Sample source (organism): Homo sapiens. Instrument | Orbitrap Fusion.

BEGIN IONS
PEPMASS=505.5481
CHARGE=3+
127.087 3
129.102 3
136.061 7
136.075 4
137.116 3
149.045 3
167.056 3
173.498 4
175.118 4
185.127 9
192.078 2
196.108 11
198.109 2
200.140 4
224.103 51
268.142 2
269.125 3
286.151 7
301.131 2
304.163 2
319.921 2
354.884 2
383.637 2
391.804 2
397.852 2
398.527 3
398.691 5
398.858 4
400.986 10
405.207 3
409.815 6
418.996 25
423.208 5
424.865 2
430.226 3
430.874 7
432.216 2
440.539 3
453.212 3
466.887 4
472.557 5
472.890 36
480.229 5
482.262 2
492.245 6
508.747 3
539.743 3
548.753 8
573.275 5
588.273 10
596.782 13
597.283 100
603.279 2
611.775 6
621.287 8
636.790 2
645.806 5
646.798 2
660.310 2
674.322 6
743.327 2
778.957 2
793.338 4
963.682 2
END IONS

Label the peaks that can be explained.
imm(Y) 136.08; y1 185.13; b3-H3PO4 224.10; y10(3+) 398.53; b8-H3PO4(2+) 398.69; y10(3+) M+1 398.86; y3 405.21; y11(3+) 430.87; precursor-H3PO4(3+) 472.89; y8(2+) 480.23; y4 492.25; y9-H2O(2+) 539.74; y9(2+) 548.75; internal PHR[Label:13C(6)15N(4)]GD 573.28; y10-H2O(2+) 588.27; y10(2+) 597.28; y5-H2O 603.28; y5 621.29; y11(2+) 645.81; y12(2+) 674.32; y7 793.34

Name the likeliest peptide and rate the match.
S[Phospho]GPPHR[Label:13C(6)15N(4)]GDESGYR[Label:13C(6)15N(4)] - 99%